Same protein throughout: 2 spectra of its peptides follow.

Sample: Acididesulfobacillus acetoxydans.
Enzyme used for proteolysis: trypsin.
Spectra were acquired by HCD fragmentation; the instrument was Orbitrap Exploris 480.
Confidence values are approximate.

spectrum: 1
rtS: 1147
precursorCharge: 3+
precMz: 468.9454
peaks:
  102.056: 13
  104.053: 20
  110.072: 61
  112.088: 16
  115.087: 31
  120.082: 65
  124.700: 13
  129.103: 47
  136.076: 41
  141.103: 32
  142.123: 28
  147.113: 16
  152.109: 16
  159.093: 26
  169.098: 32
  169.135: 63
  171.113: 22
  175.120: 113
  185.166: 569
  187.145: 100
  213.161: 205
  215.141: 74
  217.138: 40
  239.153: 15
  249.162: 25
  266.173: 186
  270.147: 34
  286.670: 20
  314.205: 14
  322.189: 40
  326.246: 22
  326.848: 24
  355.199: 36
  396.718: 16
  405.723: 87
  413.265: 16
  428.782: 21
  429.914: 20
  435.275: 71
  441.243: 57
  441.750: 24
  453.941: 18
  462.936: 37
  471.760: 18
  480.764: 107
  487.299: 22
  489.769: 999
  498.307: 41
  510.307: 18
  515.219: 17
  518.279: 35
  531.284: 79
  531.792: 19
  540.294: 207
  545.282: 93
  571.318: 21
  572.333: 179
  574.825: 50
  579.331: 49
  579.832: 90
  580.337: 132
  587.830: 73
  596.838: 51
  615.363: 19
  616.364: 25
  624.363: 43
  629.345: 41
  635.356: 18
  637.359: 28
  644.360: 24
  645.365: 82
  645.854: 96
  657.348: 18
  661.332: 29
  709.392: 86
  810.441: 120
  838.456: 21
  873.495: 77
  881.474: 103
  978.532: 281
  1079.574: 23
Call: LVLTPATHHLFR
Assignment confidence: high
Annotated peaks: 175.12 y1 | 322.19 y2 | 435.28 y3 | 572.33 y4 | 286.67 y4^2 | 709.39 y5 | 355.20 y5^2 | 810.44 y6 | 405.72 y6^2 | 881.47 y7 | 441.24 y7^2 | 978.53 y8 | 489.77 y8^2 | 1079.57 y9 | 540.29 y9^2 | 596.84 y10^2 | 213.16 b2 | 326.25 b3 | 396.72 y6-H2O^2 | 480.76 y8-H2O^2 | 531.28 y9-H2O^2 | 587.83 y10-H2O^2 | 637.36 y11-H2O^2 | 185.17 a2 | 462.94 precursor-H2O^3 | 141.10 int PA-CO | 169.10 int PA | 187.15 int LT-CO | 215.14 int LT | 270.15 int TPA | 657.35 int PATHHL | 110.07 imm H | 112.09 imm R-NH3 | 120.08 imm F

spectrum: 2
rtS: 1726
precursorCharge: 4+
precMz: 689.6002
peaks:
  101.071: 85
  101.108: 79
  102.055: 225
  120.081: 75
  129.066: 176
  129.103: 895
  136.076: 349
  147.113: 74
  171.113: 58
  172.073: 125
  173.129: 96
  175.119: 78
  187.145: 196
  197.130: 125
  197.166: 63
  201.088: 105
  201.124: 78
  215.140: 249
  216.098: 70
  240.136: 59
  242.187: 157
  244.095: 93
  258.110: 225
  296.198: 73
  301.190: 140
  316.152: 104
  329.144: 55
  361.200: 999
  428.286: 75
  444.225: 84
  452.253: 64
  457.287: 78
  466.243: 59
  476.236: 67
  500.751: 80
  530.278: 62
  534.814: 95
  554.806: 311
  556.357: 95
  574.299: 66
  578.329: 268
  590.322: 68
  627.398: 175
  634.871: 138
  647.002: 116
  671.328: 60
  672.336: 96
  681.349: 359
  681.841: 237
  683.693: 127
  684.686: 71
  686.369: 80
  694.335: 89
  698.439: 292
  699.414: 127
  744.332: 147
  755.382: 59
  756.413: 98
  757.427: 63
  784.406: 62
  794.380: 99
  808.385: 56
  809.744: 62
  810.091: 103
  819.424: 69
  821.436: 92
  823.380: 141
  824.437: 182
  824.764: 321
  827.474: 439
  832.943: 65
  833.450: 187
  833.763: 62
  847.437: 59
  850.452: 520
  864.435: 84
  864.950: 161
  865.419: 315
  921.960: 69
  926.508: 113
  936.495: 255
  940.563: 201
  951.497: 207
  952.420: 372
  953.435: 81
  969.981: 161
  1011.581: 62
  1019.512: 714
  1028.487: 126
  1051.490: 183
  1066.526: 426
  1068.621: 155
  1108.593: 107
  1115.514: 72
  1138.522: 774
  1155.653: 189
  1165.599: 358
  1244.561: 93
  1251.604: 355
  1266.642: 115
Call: AGEAPRPDAYSENELSGAIEAAVRPGK
Assignment confidence: high
Annotated peaks: 147.11 y1 | 301.19 y3 | 457.29 y4 | 556.36 y5 | 627.40 y6 | 698.44 y7 | 827.47 y8 | 940.56 y9 | 1068.62 y11 | 534.81 y11^2 | 1155.65 y12 | 578.33 y12^2 | 634.87 y13^2 | 756.41 y15^2 | 1165.60 y22^2 | 809.74 y23^3 | 129.07 b2 | 258.11 b3 | 329.14 b4 | 794.38 b8 | 865.42 b9 | 1028.49 b10 | 1115.51 b11 | 1244.56 b12 | 744.33 b14^2 | 129.10 y1-H2O | 101.07 a2 | 216.10 int SGA | 466.24 int PRPD | 101.11 imm K | 102.06 imm E | 136.08 imm Y
Likely co-fragmented peptide: KLSVEEFADWR (2+, m/z 690.36): 175.12 y1 | 242.19 b2 | 361.20 y2 | 428.29 b4 | 686.37 b6 | 694.34 y5 | 823.38 y6 | 952.42 y7 | 1019.51 b9 | 1051.49 y8 | 1138.52 y9 | 1251.60 y10

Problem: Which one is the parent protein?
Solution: Beta-lactamase superfamily domain protein (DEACI_4043, A0A8S0X7D2).

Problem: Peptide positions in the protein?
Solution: AGEAPRPDAYSENELSGAIEAAVRPGK (209-235), LVLTPATHHLFR (263-274).

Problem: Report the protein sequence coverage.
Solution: The peptides cover 39 of the 434 residues, i.e. 9%.